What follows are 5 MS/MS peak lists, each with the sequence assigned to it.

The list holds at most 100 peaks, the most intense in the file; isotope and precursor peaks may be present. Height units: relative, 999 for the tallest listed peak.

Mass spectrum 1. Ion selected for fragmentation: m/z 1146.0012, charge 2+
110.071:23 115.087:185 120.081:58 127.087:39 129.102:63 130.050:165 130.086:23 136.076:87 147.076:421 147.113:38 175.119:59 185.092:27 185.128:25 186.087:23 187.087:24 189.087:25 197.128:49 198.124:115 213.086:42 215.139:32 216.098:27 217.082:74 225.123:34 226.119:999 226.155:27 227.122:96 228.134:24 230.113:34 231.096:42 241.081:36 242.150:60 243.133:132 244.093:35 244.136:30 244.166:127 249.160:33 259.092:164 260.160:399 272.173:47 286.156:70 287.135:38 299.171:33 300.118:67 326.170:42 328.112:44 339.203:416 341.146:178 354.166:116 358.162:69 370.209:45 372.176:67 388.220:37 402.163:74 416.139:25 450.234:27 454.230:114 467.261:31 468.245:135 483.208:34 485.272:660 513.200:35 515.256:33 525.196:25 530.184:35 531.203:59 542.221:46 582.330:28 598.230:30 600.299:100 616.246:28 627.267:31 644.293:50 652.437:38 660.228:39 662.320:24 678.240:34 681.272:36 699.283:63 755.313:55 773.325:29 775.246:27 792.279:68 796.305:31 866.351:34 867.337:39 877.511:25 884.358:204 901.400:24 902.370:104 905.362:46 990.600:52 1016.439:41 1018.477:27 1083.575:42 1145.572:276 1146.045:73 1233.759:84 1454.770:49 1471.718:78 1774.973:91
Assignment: EELEDTNALNDGNEFDPQLQ
P(correct): 0.90
Explained intensity: 48%
Ions assigned:
147.076 → y1
260.160 → y2
388.220 → y3
485.272 → y4
600.299 → y5
259.092 → b2
372.176 → b3
616.246 → b5
902.370 → b8
130.050 → y1-NH3
242.150 → y2-H2O
243.133 → y2-NH3
370.209 → y3-H2O
467.261 → y4-H2O
468.245 → y4-NH3
241.081 → b2-H2O
354.166 → b3-H2O
483.208 → b4-H2O
598.230 → b5-H2O
699.283 → b6-H2O
884.358 → b8-H2O
231.096 → a2
287.135 → TNA internal
299.171 → NAL internal
339.203 → PQL internal
341.146 → DPQ internal
358.162 → LED internal
402.163 → DTNA internal
416.139 → DGNE internal
454.230 → DPQL internal
120.081 → imm. F
244.136 → y2-NH3 iso1

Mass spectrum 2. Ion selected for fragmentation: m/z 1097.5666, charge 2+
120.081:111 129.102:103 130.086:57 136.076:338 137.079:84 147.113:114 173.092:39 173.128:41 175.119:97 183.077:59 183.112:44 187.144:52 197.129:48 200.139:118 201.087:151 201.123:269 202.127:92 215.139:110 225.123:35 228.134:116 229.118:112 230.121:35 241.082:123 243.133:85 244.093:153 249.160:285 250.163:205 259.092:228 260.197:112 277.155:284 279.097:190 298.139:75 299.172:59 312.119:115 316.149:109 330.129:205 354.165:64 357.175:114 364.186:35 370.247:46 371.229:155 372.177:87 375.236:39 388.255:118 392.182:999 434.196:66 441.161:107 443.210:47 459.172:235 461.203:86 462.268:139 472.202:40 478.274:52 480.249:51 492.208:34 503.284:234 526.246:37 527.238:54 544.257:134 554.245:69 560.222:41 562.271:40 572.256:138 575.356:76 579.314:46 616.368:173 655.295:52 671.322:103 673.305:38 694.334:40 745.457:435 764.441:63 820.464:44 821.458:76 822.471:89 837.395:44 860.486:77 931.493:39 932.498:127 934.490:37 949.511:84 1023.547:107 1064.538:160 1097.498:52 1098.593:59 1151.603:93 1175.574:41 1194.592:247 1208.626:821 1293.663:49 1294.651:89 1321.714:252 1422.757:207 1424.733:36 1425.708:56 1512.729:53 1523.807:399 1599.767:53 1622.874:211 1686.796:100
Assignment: EAEEIVTTIGQYDGIISLSR
P(correct): 0.99
Explained intensity: 41%
Ions assigned:
175.119 → y1
375.236 → y3
462.268 → y4
575.356 → y5
745.457 → y7
860.486 → y8
1023.547 → y9
1151.603 → y10
1208.626 → y11
1321.714 → y12
1422.757 → y13
1523.807 → y14
1622.874 → y15
201.087 → b2
330.129 → b3
459.172 → b4
572.256 → b5
671.322 → b6
183.077 → b2-H2O
312.119 → b3-H2O
441.161 → b4-H2O
554.245 → b5-H2O
173.092 → a2
544.257 → a5
299.172 → IGQ internal
354.165 → EEI-H2O internal
371.229 → GIIS internal
372.177 → EEI internal
443.210 → AEEI internal
136.076 → imm. Y
137.079 → imm. Y iso1

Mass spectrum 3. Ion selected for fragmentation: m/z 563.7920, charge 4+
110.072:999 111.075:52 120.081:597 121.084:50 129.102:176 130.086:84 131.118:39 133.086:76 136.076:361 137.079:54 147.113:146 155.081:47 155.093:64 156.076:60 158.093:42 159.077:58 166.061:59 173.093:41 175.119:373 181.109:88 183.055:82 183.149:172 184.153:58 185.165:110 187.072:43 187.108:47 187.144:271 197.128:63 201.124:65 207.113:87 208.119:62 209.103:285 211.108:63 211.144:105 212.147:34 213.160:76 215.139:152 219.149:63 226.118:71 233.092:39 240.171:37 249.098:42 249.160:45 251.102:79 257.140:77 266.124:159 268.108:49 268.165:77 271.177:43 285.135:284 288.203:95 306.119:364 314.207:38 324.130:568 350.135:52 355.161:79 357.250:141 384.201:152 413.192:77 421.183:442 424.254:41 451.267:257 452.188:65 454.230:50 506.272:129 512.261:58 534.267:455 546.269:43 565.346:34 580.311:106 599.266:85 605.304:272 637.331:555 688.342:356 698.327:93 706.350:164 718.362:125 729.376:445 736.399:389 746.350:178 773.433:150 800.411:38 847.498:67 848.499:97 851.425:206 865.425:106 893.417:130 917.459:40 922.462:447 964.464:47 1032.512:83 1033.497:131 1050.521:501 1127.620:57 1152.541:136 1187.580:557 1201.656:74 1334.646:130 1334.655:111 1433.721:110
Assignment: HADPLATIVFHQADVGEYIR
P(correct): 0.99
Explained intensity: 74%
Ions assigned:
175.119 → y1
288.203 → y2
451.267 → y3
580.311 → y4
637.331 → y5
736.399 → y6
851.425 → y7
922.462 → y8
1050.521 → y9
1187.580 → y10
1334.646 → y11
1433.721 → y12
209.103 → b2
324.130 → b3
421.183 → b4
534.267 → b5
605.304 → b6
706.350 → b7
158.093 → y1-NH3
271.177 → y2-NH3
1032.512 → y9-H2O
1033.497 → y9-NH3
306.119 → b3-H2O
688.342 → b7-H2O
181.109 → a2
506.272 → a5
155.081 → AT-H2O internal
159.077 → AD-CO internal
173.093 → AT internal
183.149 → PL-CO internal
185.165 → IV-CO internal
187.072 → AD internal
187.144 → TI-CO internal
197.128 → TI-H2O internal
211.144 → PL internal
213.160 → IV internal
215.139 → TI internal
257.140 → FH-CO internal
266.124 → HQ internal
285.135 → FH internal
314.207 → TIV internal
350.135 → GEY internal
384.201 → VFH internal
413.192 → FHQ internal
452.188 → HQAD internal
512.261 → VFHQ internal
110.072 → imm. H
120.081 → imm. F
136.076 → imm. Y
111.075 → imm. H iso1
121.084 → imm. F iso1
137.079 → imm. Y iso1
184.153 → PL-CO internal iso1
212.147 → PL internal iso1

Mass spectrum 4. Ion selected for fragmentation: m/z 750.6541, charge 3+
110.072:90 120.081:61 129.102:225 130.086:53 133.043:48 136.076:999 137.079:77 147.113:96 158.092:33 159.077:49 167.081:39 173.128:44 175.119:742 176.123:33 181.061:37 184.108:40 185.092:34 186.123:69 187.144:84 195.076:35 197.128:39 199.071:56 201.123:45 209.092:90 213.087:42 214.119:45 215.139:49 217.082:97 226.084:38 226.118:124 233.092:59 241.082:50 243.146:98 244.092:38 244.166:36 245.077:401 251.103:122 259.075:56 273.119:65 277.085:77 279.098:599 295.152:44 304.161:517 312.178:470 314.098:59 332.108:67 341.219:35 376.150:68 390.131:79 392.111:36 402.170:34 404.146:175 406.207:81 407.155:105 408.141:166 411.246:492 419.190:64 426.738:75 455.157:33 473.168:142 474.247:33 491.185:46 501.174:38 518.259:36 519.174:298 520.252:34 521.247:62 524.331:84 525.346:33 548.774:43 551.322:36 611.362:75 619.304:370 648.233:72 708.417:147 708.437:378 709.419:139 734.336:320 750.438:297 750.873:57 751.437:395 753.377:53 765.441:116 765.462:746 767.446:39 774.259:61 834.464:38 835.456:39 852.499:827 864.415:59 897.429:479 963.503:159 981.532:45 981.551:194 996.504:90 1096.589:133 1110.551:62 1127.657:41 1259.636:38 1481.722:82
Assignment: NKYDVDEM[Oxidation]ENVYDTVDER
P(correct): 0.90
Explained intensity: 25%
Ions assigned:
175.119 → y1
304.161 → y2
419.190 → y3
518.259 → y4
619.304 → y5
734.336 → y6
243.146 → b2
406.207 → b3
158.092 → y1-NH3
226.118 → b2-NH3
392.111 → DEM[Oxidation] internal
491.185 → VDEM[Oxidation] internal
136.076 → imm. Y
137.079 → imm. Y iso1
176.123 → y1 iso1

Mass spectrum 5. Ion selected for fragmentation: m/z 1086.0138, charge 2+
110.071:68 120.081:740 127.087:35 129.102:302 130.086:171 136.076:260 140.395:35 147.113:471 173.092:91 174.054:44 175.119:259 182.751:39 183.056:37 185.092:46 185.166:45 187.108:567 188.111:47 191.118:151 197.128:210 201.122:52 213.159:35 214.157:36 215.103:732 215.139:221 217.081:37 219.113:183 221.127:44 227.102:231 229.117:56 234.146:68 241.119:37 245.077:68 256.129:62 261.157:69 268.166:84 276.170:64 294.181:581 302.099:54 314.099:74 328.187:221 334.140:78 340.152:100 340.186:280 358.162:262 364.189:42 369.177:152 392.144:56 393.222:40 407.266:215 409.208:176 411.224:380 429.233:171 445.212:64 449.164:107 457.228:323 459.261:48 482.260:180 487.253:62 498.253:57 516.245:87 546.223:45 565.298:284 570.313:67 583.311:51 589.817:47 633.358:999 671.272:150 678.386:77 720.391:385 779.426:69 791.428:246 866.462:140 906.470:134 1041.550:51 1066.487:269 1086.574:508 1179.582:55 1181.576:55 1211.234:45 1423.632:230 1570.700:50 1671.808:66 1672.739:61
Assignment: DVLTATFDELC[Carbamidomethyl]DASPELFK
P(correct): 0.99
Explained intensity: 66%
Ions assigned:
147.113 → y1
294.181 → y2
407.266 → y3
633.358 → y5
720.391 → y6
791.428 → y7
1066.487 → y9
1179.582 → y10
1423.632 → y12
1570.700 → y13
215.103 → b2
328.187 → b3
429.233 → b4
129.102 → y1-H2O
130.086 → y1-NH3
276.170 → y2-H2O
411.224 → b4-H2O
482.260 → b5-H2O
583.311 → b6-H2O
187.108 → a2
173.092 → TA internal
185.092 → SP internal
185.166 → VL-CO internal
197.128 → LT-H2O internal
213.159 → VL internal
215.139 → LT internal
217.081 → DE-CO internal
227.102 → PE internal
245.077 → DE internal
256.129 → ASP internal
340.152 → DEL-H2O internal
340.186 → PEL internal
358.162 → DEL internal
392.144 → FDE internal
487.253 → PELF internal
120.081 → imm. F
188.111 → a2 iso1

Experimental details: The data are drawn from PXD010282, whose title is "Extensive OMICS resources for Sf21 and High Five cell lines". The study's record names Spodoptera frugiperda and Trichoplusia ni. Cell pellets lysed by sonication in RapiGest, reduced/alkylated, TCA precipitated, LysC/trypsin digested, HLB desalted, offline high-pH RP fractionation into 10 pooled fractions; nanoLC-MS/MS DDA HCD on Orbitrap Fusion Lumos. Cleaved with trypsin. These are deconvoluted peaks, so an ion of higher charge, the precursor included, can appear at its 1+ m/z.